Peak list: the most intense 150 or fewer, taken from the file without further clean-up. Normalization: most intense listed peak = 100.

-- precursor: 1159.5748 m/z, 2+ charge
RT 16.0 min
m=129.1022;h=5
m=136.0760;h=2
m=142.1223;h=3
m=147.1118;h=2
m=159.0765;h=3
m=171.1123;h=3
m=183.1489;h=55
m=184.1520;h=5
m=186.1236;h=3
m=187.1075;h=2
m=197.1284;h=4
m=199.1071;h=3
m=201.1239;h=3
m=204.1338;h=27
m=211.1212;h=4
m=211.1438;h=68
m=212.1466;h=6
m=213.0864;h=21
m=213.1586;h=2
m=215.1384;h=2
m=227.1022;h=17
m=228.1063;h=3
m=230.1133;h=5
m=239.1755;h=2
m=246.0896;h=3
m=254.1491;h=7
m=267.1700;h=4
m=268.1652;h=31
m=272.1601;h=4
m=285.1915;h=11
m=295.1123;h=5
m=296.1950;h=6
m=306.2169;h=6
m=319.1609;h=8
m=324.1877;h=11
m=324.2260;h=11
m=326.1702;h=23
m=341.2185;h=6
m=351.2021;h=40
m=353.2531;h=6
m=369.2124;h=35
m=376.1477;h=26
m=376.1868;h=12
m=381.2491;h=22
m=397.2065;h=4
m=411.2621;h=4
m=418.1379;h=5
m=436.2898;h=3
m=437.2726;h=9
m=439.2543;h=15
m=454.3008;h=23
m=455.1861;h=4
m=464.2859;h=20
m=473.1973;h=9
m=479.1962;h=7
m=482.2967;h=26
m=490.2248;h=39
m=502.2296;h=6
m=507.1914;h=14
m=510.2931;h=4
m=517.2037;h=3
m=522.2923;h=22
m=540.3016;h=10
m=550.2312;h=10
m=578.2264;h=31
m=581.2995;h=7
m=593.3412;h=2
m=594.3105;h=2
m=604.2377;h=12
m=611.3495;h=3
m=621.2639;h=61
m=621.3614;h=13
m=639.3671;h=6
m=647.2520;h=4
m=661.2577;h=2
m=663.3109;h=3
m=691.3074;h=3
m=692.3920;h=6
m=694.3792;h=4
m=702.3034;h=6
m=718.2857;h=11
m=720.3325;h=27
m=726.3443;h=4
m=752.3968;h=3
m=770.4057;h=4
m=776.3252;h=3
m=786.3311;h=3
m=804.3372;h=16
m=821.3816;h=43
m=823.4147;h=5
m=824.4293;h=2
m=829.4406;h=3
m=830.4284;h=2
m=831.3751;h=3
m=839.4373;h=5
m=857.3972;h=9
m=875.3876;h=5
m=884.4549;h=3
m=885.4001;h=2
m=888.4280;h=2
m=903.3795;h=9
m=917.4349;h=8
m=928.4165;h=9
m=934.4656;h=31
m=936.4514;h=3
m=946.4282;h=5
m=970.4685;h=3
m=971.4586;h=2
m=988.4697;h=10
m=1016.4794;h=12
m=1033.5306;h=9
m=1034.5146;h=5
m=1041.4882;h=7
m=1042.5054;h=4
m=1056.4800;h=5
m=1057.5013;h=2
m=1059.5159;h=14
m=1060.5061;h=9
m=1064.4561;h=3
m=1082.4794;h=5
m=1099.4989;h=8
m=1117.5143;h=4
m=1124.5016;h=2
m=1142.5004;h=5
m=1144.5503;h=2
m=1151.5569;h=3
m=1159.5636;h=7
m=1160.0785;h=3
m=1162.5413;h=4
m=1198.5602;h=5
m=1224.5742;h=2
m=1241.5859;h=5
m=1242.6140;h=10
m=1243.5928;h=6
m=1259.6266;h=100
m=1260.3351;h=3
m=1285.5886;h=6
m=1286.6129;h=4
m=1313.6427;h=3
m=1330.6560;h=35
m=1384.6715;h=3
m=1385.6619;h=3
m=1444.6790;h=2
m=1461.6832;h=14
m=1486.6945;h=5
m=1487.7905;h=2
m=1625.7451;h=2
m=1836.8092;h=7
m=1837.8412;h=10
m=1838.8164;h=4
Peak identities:
- 1259.63: y12+
- 211.14: b2+
- 621.26: y6+
- 183.15: a2+
- 821.38: y8+
- 490.22: y5+
- 369.21: PIGT internal
- 1330.66: y13+
- 578.23: PDYMA internal
- 934.47: y9+
- 268.17: PIG internal
- 720.33: y7+
- 204.13: y2+
- 482.30: b5+
- 376.15: PDY internal
- 454.30: a5+
- 326.17: PEV internal
- 381.25: b4+
- 213.09: PD internal
- 464.29: b5-H2O+
- 227.10: PE internal
- 439.25: PEVL internal
- 1059.52: b10+
- 507.19: PDYM internal
- 604.24: y6-NH3+
- 324.23: b3+
- 988.47: b9+
- 540.30: PEVLT internal
- 1033.53: y10+
- 473.20: y5-NH3+
- 917.43: y9-NH3+
- 319.16: y3+
- 254.15: IGT-H2O internal
- 306.22: b3-H2O+
- 353.25: a4+
- 639.37: PEVLTV internal
- 212.15: b2+ isotope
- 129.10: y1-H2O+
- 295.11: YM internal
- 418.14: MNGD internal
- 184.15: a2+ isotope
- 197.13: LT-H2O internal
- 397.21: APEV internal
- 694.38: b7+
- 272.16: IGT internal
- 246.09: MN internal
- 199.11: TP internal
- 228.11: PE internal isotope
- 1313.64: y13-NH3+
- 201.12: TV internal
- 1384.67: b13+
- 159.08: GT internal
- 970.47: b9-H2O+
- 186.12: y2-H2O+
- 171.11: IG internal
- 215.14: LT internal
- 1444.68: y14-NH3+
- 136.08: imm Y
- 213.16: VL internal
- 147.11: y1+
- 187.11: y2-NH3+
Interpretation: LPIGTPDYMAPEVLTVMNGDGK
Probability correct: 99%
Modifications: none
Share of listed intensity explained: 66%
Cleavages seen: 16 of 21
Precursor neutral mass: 2317.135 Da
Order not shown by the fragments: L1-P2, P6-D7, Y8-M9, P11-E12, N18-G19

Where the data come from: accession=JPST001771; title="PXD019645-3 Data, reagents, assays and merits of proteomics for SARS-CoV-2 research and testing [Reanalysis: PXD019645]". Experimental condition: material: cells. Protease used: trypsin. Note that the instrument was Orbitrap Fusion Lumos.